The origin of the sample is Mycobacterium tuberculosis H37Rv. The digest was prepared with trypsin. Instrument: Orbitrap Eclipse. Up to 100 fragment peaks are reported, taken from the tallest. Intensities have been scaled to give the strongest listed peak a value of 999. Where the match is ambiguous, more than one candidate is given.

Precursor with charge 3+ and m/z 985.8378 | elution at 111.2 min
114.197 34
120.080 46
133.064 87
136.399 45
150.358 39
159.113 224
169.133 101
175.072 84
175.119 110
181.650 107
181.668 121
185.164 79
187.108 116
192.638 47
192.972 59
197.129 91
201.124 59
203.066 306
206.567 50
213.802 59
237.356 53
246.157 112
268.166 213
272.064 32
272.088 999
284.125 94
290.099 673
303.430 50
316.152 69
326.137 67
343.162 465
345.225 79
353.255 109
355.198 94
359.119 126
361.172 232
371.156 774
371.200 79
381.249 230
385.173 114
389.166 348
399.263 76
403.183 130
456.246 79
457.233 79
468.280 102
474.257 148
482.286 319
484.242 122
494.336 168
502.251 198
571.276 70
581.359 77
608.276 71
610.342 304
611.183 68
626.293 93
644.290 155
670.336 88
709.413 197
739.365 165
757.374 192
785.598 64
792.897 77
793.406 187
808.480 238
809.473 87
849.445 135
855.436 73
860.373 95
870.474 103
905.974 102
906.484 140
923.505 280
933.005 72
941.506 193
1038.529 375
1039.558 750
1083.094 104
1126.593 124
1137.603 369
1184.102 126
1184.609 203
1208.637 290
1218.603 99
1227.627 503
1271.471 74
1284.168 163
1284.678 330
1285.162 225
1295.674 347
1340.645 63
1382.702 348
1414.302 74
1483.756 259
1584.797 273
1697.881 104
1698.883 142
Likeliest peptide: SDSVLSDSSPVAILTTSSAVDDVVQHVAR, probability 99%
Elemental formula: C124H207N35O48
Precursor error: +2.8 ppm
Matched intensity: 74%
Backbone bonds with an ion: 25 of 28
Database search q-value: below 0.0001
Protein's organism: Mycobacterium tuberculosis
Neutral mass: 2954.492 Da
Assignments:
  272.088 b3-H2O
  371.156 b4-H2O
  1039.558 y20(2+)
  290.099 b3
  1227.627 y24(2+)
  1038.529 y9
  1137.603 y10
  1382.702 y13
  389.166 b4
  1295.674 y12
  1284.678 y25(2+) iso1
  482.286 y4
  203.066 b2
  610.342 y5
  1208.637 y11
  923.505 y8
  1584.797 y15
  1483.756 y14
  808.480 y7
  361.172 a4
  381.249 PVAI internal
  159.113 SV-CO internal
  268.166 PVA internal
  1184.609 y23(2+) iso1
  502.251 b5
  709.413 y6
  941.506 y18(2+)
  494.336 PVAIL internal
  1284.168 y25(2+)
  474.257 a5
  1698.883 y16 iso1
  906.484 y8-NH3
  849.445 y16(2+)
  403.183 LSDS internal
  1184.102 y23(2+)
  1126.593 y22(2+)
  484.242 b5-H2O
  187.108 SV internal
  246.157 y2
  175.119 y1
  1083.094 y21(2+)
  1697.881 y16
  169.133 PV-CO internal
  860.373 b9-H2O
  355.198 SPVA internal
  197.129 PV internal
  175.072 a2
  345.225 y3
  792.897 y15(2+)
  399.263 AILT internal
  571.276 b6-H2O
  316.152 LSD internal
  201.124 LS internal